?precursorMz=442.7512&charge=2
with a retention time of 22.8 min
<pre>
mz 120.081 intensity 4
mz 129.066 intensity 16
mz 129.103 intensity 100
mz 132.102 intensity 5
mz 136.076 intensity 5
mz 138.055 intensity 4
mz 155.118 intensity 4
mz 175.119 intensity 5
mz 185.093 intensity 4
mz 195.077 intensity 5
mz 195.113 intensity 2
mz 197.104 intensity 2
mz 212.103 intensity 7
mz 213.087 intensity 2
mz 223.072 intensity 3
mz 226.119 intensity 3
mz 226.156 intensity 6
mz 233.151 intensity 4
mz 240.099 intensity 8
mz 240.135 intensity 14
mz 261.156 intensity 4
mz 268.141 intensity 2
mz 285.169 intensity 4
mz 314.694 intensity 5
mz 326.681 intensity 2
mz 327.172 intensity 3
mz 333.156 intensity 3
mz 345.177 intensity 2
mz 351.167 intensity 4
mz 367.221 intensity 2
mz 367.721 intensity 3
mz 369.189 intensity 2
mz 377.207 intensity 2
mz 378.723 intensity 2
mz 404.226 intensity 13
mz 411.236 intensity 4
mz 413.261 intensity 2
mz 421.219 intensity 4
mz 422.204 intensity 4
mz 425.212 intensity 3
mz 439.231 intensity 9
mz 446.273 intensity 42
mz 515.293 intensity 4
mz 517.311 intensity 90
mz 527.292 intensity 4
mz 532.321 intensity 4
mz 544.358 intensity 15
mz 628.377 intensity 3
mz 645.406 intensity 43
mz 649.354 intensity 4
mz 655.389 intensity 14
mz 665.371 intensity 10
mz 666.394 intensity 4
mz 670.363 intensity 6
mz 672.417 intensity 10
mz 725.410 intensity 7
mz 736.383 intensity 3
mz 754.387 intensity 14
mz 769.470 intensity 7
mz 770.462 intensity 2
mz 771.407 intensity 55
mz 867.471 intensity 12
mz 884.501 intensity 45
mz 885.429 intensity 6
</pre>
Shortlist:
#1 (pyro)-QQKAGRTI [0.99]
PTMs: cyclisation to pyroglutamate on the N-terminus
Backbone bonds with an ion: 5 of 7
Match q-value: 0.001
Source protein: Centrosomal protein POC5 (POC5, Q8NA72)
Protein positions: 479-486
Species: Homo sapiens
Order not shown by the fragments: Q1-Q2, G5-R6
Marked peaks:
y5: 517.311
precursor: 884.501
y6: 645.406
y4: 446.273
b4: 439.231
b2: 240.099
a2: 212.103
y1: 132.102
y6-NH3(2+): 314.694
y2: 233.151
b4-NH3: 422.204
int(AGR): 285.169
b3-NH3: 351.167
a4: 411.236
b4-H2O: 421.219
b7-NH3: 736.383
y6-NH3: 628.377
b2-NH3: 223.072
int(KAGR): 413.261
b6(2+): 326.681
b7(2+): 377.207
y7-NH3(2+): 378.723

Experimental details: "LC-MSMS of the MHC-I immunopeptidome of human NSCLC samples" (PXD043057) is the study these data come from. Sampled organism(s): Homo sapiens. The sample: material: lung tumor tissue; clinical group: non-small cell lung carcinoma; extract: MHC class I immunoprecipitation (W6/32), eluted peptides. Enzyme: none (no digestion step). What were the spectra measured on? orbitrap.